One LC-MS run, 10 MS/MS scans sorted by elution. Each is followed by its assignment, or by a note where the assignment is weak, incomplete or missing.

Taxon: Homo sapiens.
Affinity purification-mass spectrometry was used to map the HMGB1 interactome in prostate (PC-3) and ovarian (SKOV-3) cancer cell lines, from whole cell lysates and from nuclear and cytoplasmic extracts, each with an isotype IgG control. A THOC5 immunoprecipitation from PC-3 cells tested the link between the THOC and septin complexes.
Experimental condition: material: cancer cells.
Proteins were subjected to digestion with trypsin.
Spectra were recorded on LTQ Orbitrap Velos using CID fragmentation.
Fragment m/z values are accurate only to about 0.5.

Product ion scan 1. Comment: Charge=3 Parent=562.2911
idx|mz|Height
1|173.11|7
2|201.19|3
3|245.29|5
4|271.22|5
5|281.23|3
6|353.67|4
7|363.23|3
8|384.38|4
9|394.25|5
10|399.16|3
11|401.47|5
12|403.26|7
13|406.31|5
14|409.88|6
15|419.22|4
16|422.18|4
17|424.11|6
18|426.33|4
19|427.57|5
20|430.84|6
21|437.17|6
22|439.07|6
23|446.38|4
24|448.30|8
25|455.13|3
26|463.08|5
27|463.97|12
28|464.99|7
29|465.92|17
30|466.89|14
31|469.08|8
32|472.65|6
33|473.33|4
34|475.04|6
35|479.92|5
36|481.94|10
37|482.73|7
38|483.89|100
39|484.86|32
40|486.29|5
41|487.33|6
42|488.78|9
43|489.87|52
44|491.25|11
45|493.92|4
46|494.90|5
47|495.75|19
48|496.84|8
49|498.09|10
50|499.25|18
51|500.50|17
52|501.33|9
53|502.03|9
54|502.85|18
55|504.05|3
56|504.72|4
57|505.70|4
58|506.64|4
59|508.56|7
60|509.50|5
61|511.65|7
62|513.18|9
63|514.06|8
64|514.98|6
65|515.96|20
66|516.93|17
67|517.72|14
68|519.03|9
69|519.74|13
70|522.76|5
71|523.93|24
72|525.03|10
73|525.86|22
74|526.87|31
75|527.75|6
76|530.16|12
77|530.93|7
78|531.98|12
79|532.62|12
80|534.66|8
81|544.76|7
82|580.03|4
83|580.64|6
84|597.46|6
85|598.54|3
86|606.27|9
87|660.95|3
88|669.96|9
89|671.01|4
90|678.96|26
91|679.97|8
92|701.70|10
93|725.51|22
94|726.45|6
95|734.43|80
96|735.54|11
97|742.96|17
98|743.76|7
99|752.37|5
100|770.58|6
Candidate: EAASEM(+15.99)ARALRGPGPR
Confidence: good, 90%
Modifications: oxidation on M6
Calculated mass: 1683.8475 Da
Precursor mass error: +2.4 ppm
Bonds covered: 6 of 15
Species: Homo sapiens
Identified fragments: 201.19 b2+ | 426.33 y4+ | 489.87 y14-H2O+++ or y9++ | 523.93 b10++ | 525.86 y10++ | 669.96 b13-H2O++ | 678.96 b13++ | 734.43 y7-H2O+ | 735.54 y7-H2O+ M+1 | 742.96 y14++ | 752.37 y7+

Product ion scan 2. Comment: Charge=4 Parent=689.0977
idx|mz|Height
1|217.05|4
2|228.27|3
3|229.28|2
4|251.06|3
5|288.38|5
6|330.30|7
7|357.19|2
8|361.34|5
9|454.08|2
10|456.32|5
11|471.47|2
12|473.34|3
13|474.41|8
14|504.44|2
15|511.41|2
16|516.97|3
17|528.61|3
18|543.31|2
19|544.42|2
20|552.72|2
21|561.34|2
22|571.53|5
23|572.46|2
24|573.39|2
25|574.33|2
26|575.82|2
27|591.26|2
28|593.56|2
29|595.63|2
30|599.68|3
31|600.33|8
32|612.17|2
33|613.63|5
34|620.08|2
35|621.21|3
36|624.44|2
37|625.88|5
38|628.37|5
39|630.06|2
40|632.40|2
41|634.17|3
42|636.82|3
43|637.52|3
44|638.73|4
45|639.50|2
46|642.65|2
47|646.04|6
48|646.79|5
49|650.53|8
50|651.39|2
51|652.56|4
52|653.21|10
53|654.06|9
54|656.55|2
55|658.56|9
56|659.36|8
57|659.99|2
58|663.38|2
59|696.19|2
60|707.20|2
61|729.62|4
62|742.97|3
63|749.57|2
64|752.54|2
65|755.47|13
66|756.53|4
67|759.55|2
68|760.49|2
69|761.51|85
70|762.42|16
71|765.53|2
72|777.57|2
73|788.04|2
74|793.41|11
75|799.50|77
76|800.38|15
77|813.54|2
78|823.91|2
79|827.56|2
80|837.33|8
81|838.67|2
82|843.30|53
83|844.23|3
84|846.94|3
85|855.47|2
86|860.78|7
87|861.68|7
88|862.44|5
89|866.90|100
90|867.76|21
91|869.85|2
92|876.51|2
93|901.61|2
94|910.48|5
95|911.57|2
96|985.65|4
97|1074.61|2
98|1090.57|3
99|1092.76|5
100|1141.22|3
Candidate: GTLASSGDGFEEGLTVATVVESALCALR
Confidence: good, 90%
Species: Homo sapiens
Identified fragments: 761.51 b16++ | 793.41 y16-NH3++ or y16-H2O++ | 866.90 y17++

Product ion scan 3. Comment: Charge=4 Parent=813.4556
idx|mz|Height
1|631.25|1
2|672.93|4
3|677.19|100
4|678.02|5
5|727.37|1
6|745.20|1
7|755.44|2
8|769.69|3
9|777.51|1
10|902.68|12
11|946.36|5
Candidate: ALYREVTLENYSHLVSLGILHSKPELIR
Confidence: tentative, 60%
Other candidates: anything else, tentative, 40%
Identified fragments: 677.19 b11++ | 946.36 b8+

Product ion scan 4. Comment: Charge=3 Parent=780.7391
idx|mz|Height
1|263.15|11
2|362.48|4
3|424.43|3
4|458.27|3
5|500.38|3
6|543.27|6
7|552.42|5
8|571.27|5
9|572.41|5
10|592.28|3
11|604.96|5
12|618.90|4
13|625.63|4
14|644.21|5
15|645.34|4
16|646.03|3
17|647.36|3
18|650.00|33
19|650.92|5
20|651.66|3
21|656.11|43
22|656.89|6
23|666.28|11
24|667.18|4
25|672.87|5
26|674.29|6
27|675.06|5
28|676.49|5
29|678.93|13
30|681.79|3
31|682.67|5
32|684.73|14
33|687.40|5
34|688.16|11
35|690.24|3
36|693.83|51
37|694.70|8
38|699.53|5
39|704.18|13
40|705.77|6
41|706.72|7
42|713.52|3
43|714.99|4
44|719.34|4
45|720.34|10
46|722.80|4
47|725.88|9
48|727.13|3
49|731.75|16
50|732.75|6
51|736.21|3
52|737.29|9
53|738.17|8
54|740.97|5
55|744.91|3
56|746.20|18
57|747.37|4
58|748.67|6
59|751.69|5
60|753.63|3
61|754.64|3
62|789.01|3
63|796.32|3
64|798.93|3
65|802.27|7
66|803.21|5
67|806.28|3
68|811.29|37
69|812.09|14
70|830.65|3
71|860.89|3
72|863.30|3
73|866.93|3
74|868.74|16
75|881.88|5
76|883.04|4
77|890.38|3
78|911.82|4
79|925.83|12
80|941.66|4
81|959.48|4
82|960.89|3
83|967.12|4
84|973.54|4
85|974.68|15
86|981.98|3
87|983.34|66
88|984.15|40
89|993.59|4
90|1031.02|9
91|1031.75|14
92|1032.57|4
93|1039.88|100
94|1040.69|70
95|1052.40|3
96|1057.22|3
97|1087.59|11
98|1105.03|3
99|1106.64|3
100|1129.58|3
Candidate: VKVTFRHDSSTVEVQDDHIK
Confidence: good, 85%
Other candidates: anything else, speculative, 15%
Modifications: none
Calculated mass: 2339.1870 Da
Precursor mass error: +3.6 ppm
Bonds covered: 2 of 19
Species: Homo sapiens
Identified fragments: 737.29 y6-H2O+ or y13++ | 868.74 b7+ | 983.34 y8+ | 984.15 y8+ M+1

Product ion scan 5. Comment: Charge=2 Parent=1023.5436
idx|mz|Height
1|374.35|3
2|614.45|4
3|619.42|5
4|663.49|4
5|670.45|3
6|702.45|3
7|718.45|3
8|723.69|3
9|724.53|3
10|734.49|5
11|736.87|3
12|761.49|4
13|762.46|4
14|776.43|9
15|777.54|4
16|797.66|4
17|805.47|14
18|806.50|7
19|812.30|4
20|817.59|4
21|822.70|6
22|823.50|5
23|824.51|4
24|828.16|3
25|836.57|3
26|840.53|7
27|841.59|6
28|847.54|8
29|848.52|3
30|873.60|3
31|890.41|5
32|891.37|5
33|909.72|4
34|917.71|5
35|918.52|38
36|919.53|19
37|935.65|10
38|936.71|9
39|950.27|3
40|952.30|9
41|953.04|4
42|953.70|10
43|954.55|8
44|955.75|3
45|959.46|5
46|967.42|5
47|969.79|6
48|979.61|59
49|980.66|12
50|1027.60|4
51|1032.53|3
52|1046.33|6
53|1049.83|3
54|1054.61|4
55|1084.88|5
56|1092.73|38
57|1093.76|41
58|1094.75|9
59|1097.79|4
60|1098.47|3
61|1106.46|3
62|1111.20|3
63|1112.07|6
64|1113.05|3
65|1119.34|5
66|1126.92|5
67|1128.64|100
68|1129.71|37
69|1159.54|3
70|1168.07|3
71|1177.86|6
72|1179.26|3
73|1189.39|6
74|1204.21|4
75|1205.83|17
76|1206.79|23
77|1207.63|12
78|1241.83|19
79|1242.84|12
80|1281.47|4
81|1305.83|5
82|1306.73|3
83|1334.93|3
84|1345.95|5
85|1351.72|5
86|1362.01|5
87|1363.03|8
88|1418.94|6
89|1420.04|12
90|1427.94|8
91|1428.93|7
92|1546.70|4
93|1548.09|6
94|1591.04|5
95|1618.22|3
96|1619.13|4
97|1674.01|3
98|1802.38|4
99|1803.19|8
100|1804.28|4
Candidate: AAPCIYWLPLTDSQIVQK
Confidence: good, 90%
Species: Homo sapiens
Identified fragments: 374.35 y3+ | 619.42 b6+ | 702.45 y6+ | 805.47 b7+ | 806.50 b7+ M+1 | 817.59 y7+ | 918.52 y8+ or b8+ | 1128.64 y10+ | 1129.71 y10+ M+1 | 1241.83 y11+ | 1242.84 y11+ M+1 | 1427.94 y12+ | 1428.93 y12+ M+1 | 1591.04 y13+

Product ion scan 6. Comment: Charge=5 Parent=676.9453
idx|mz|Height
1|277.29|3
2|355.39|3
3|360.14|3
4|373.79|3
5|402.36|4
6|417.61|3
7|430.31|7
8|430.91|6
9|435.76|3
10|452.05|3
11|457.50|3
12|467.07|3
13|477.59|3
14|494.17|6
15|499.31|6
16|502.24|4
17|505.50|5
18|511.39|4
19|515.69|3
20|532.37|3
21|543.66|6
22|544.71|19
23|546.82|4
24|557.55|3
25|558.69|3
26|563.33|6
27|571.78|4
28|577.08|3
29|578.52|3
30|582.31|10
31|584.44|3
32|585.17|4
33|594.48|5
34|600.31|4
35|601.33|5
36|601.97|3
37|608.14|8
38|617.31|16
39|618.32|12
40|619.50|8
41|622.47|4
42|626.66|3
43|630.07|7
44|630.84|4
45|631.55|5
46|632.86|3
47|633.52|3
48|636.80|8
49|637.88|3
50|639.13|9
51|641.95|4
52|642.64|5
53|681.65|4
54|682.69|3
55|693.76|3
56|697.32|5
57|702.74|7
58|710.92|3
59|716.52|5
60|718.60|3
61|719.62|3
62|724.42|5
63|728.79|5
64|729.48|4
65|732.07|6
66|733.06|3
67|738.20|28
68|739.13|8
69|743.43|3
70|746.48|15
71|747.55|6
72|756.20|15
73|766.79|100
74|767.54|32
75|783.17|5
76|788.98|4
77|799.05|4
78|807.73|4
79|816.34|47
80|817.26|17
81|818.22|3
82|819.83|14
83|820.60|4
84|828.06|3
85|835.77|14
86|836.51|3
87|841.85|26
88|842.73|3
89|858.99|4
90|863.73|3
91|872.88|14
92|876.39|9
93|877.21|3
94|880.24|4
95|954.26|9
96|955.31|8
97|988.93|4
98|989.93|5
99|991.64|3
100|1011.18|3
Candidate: FQSAAIGALQEASEAYLVGLFEDTNLCAIHAK
Confidence: good, 90%
Species: Homo sapiens
Identified fragments: 582.31 y16+++ | 608.14 y11++ | 746.48 b8+ | 747.55 b8+ M+1 | 766.79 y14++ | 816.34 y15++ | 819.83 b16++ | 841.85 y23+++ | 872.88 y16++ | 876.39 b17++ | 954.26 y17++ or b19++

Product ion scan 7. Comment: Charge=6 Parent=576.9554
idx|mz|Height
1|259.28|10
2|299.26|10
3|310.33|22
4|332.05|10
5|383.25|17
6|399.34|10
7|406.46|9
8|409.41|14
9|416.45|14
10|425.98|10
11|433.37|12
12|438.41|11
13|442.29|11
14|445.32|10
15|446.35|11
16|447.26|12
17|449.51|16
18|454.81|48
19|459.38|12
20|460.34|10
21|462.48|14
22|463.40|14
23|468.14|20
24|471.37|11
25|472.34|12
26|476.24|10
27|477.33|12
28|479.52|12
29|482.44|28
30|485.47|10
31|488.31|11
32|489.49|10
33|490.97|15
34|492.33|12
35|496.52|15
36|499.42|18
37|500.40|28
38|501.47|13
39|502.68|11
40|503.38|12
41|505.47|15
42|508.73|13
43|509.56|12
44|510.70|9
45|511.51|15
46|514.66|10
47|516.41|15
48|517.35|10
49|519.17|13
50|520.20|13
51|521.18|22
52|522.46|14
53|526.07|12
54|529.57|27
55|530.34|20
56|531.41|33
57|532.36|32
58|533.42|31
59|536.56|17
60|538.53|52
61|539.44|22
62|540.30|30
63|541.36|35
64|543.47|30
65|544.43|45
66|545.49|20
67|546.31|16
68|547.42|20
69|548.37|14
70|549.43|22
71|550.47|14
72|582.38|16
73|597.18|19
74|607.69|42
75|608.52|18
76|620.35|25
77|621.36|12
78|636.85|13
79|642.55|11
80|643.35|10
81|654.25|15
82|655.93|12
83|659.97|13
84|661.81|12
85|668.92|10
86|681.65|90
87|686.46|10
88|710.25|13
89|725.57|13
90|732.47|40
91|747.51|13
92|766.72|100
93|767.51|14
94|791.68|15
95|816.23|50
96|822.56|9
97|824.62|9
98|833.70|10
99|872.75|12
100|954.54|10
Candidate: FQSSAVMALQEASEAYLVGLFEDTNLCAIHAK
Confidence: good, 90%
Species: Homo sapiens
Identified fragments: 521.18 b5+ | 620.35 b6+ | 621.36 b6+ M+1 | 681.65 y12++ | 732.47 y20+++ | 766.72 y14++ | 816.23 y15++ | 822.56 b8+ | 872.75 y16++

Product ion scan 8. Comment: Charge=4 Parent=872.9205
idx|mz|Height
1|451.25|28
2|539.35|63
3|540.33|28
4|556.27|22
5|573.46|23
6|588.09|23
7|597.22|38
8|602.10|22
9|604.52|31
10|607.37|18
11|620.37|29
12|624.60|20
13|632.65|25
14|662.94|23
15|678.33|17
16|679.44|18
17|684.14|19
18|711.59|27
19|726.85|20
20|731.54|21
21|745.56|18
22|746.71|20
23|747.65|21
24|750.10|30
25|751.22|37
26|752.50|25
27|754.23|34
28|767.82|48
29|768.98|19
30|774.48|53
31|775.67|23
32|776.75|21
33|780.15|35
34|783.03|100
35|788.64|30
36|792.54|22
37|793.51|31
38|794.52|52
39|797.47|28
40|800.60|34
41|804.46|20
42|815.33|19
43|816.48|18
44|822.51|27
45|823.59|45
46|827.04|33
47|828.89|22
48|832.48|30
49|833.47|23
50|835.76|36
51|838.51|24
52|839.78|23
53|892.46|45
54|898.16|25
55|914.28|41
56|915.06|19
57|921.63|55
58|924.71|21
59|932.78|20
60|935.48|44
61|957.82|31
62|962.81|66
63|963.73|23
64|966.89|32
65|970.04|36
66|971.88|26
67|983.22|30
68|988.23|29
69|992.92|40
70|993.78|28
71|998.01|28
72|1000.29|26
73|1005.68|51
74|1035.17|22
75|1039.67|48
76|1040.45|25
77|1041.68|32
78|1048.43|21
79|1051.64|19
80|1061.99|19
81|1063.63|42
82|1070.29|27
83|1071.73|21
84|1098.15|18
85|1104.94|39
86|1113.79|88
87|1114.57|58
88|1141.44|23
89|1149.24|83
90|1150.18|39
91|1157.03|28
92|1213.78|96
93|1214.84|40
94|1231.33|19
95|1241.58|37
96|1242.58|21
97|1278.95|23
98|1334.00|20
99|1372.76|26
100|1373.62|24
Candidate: DDPVIEGPM(+15.99)YVTEMAFLSDPADGSLYILGTQK
Confidence: fair, 65%
Other candidates: DDPVIEGPMYVTEM(+15.99)AFLSDPADGSLYILGTQK, speculative, 20%
Positional isomers that this scan does not fully resolve.
Species: Homo sapiens
Identified fragments, assuming the first: 804.46 y7-H2O+ | 822.51 y7+ | 839.78 y16++ | 935.48 y8+ | 962.81 b17++ | 1334.00 b25++ or y24++

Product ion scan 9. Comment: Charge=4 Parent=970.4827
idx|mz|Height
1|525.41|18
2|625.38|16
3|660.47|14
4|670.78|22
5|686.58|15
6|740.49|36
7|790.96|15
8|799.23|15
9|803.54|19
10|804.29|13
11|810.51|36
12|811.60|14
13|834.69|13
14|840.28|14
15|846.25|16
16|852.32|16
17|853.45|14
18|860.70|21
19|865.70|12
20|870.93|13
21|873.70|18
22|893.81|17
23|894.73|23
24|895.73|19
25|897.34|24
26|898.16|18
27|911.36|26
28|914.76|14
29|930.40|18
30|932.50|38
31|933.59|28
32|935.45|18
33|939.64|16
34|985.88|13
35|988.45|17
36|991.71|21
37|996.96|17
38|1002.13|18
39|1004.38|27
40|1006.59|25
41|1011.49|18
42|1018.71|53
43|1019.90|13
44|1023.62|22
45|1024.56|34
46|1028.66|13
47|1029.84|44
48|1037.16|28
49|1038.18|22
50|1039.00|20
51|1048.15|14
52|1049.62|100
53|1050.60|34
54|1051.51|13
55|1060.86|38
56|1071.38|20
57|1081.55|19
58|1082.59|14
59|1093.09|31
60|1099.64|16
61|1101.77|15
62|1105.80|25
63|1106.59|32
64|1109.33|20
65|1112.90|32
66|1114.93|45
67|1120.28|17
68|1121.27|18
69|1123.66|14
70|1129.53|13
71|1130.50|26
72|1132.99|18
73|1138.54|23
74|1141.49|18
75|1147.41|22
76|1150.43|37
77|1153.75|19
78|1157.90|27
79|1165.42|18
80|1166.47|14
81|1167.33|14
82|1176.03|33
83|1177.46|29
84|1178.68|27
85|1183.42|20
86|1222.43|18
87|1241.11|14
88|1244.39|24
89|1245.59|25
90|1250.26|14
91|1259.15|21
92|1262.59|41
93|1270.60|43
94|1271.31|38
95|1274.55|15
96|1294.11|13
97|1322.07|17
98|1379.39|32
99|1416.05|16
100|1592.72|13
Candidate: EGGVQLLLTIVDTPGFGDAVDNSNCWQPVIDYIDSK
Confidence: good, 90%
Species: Homo sapiens
Identified fragments: 625.38 y5+ | 740.49 y6+ | 810.51 b8+ | 811.60 b8+ M+1 | 1006.59 b10-H2O+ | 1024.56 b10+ | 1049.62 y9+ | 1050.60 y9+ M+1 | 1106.59 b22++ | 1120.28 y20++ | 1123.66 b11+ | 1150.43 b23++ | 1177.46 y10+ | 1270.60 y23++

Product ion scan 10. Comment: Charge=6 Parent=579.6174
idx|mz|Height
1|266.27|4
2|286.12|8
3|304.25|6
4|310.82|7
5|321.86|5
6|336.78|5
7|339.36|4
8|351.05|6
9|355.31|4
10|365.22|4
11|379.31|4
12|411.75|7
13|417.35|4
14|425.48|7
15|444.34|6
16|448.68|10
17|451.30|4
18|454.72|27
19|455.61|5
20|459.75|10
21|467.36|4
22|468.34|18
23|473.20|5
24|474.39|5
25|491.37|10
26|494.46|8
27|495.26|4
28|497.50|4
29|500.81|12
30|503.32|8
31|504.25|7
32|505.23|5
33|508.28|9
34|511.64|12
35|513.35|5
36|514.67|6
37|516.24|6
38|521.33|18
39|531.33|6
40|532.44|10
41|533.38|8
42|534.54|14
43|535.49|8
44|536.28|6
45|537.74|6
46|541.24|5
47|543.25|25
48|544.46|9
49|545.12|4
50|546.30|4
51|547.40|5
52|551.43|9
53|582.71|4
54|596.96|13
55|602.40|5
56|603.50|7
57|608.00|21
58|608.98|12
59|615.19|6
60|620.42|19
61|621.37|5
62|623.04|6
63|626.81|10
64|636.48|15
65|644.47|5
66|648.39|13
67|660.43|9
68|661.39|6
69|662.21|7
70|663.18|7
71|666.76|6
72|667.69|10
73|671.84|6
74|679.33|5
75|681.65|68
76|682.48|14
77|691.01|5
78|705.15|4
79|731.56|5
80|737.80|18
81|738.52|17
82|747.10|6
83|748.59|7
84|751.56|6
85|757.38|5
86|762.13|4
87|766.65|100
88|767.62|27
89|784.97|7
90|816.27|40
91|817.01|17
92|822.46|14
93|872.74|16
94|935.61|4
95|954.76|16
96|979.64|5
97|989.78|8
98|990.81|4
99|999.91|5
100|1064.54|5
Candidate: FQSSAVMALQEACEAYLVGLFEDTNLCAIHAK
Confidence: good, 90%
Species: Homo sapiens
Identified fragments: 355.31 y3+ | 468.34 y4+ | 521.33 b5+ | 608.00 y11++ | 620.42 b6+ | 621.37 b6+ M+1 | 660.43 y18+++ | 681.65 y12++ | 737.80 y20+++ or y13++ | 751.56 b7+ | 766.65 y14++ | 816.27 y15++ | 822.46 b8+ | 872.74 y16++ | 935.61 b9+